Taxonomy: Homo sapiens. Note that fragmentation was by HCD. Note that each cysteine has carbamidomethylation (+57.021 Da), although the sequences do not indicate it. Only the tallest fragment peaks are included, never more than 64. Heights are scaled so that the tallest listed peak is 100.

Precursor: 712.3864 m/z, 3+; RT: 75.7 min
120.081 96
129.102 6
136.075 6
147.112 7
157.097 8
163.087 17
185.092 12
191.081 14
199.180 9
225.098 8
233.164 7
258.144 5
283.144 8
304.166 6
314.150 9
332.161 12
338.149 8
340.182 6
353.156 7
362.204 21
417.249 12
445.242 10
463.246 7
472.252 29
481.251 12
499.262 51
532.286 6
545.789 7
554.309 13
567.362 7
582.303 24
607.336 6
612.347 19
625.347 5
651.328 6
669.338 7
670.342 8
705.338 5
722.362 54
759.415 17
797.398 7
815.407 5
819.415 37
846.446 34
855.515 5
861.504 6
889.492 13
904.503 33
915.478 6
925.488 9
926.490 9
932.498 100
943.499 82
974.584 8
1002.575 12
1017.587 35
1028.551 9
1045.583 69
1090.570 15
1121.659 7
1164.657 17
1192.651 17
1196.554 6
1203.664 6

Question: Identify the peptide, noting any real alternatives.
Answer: (+43.01)-FFIRDPILFPSFIHSQK
Match confidence: near certain, 99%

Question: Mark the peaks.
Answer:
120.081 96 imm(F)
129.102 6 y1-18
136.075 6 n/a
147.112 7 y1
157.097 8 internal-PS-28
163.087 17 a1
185.092 12 internal-PS
191.081 14 b1
199.180 9 n/a
225.098 8 internal-HS
233.164 7 n/a
258.144 5 y2-17
283.144 8 n/a
304.166 6 n/a
314.150 9 internal-FPS-18
332.161 12 internal-FPS
338.149 8 b2
340.182 6 n/a
353.156 7 internal-HSQ
362.204 21 y3
417.249 12 n/a
445.242 10 internal-LFPS
463.246 7 y8-18(2+)
472.252 29 y8(2+)
481.251 12 y4-18
499.262 51 y4
532.286 6 internal-FIRD
545.789 7 y9(2+)
554.309 13 n/a
567.362 7 n/a
582.303 24 internal-PSFIH
607.336 6 b4
612.347 19 y5
625.347 5 n/a
651.328 6 n/a
669.338 7 internal-PSFIHS
670.342 8 n/a
705.338 5 b5-17
722.362 54 b5
759.415 17 y6
797.398 7 n/a
815.407 5 n/a
819.415 37 b6
846.446 34 y7
855.515 5 n/a
861.504 6 n/a
889.492 13 n/a
904.503 33 a7
915.478 6 b7-17
925.488 9 y8-18
926.490 9 y8-18+i
932.498 100 b7
943.499 82 y8
974.584 8 n/a
1002.575 12 n/a
1017.587 35 a8
1028.551 9 b8-17
1045.583 69 b8
1090.570 15 y9
1121.659 7 n/a
1164.657 17 a9
1192.651 17 b9
1196.554 6 n/a
1203.664 6 n/a

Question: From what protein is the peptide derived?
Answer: Catalase (CAT, P04040), residues 153 to 169.

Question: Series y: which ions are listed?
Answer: y1, y3, y4, y5, y6, y7, y8 and y9.

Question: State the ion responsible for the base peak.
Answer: The peak at m/z 932.498 is b7: the first 7 residues (FFIRDPI), charge 1+.

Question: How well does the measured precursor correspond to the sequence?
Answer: Theory gives m/z 712.3861; the error is then +0.5 ppm.